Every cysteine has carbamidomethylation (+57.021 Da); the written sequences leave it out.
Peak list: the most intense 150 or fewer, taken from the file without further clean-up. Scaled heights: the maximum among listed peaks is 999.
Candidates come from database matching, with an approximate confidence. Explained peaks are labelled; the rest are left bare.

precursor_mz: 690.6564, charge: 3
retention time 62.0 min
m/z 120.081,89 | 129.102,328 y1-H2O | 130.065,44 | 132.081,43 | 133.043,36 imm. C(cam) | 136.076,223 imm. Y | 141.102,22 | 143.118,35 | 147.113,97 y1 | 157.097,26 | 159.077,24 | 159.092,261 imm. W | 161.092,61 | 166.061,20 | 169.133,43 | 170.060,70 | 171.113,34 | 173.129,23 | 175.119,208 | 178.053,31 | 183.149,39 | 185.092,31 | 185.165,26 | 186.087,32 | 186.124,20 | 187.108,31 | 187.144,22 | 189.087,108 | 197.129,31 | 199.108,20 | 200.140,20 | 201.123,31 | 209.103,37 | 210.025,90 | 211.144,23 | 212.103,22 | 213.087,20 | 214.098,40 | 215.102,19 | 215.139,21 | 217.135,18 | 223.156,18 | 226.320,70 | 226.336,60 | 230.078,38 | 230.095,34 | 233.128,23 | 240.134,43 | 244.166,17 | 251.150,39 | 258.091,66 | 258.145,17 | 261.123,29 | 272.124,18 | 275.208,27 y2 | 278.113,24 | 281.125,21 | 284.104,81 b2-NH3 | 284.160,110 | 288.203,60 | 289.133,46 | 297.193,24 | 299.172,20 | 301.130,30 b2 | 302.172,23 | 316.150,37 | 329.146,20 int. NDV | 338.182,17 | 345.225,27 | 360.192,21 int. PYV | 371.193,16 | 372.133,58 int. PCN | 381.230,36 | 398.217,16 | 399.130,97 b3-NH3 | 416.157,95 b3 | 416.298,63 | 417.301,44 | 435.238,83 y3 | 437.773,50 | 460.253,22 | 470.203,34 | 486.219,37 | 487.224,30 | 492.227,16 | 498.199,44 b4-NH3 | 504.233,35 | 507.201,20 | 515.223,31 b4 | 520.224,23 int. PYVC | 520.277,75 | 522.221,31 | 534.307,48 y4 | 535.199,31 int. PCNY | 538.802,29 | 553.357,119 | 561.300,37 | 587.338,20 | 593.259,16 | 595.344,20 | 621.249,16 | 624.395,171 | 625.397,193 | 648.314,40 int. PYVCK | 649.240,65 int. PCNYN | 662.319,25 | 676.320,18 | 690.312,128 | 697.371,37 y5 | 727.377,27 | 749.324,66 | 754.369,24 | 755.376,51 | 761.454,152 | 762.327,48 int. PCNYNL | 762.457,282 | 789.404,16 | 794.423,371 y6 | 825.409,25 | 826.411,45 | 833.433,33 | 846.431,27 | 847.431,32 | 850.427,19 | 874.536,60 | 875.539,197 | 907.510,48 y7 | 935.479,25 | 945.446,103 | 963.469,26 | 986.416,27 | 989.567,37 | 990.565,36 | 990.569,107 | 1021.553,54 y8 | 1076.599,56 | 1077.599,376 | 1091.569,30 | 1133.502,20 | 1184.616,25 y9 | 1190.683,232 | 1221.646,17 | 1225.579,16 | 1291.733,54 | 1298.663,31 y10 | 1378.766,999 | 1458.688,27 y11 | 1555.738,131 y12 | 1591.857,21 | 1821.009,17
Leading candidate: WNDVPCNYNLPYVCKK, probability 0.99
Modifications: only the fixed ones | Molecular formula: C93H136N24O26S2 | Precursor mass error: -1.2 ppm | Cleavages seen: 14 of 15 | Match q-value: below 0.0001 | From protein: Neurocan core protein (Ncan, P55067) | Protein's organism: Rattus norvegicus | Measured neutral mass: 2068.947 Da | Order not shown by the fragments: W1-N2
Looks chimeric with: NALISHLDGTTPVCEDIGR (3+), giving y1 at 175.119, b2 at 186.087, b3 at 299.172, y3 at 345.225, y4 at 460.253, y6 at 749.324, y8 at 945.446

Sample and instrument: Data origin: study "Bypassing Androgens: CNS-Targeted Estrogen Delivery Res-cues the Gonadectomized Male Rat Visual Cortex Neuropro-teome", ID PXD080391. Sample from Rattus norvegicus. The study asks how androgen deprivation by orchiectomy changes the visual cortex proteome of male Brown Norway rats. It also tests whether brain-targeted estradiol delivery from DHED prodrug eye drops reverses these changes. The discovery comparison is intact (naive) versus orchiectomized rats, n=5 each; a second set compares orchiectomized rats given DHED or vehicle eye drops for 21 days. Sample details: strain: Brown Norway; material: visual cortex. Digestion protease: trypsin. Acquisition instrument: Orbitrap Exploris 480.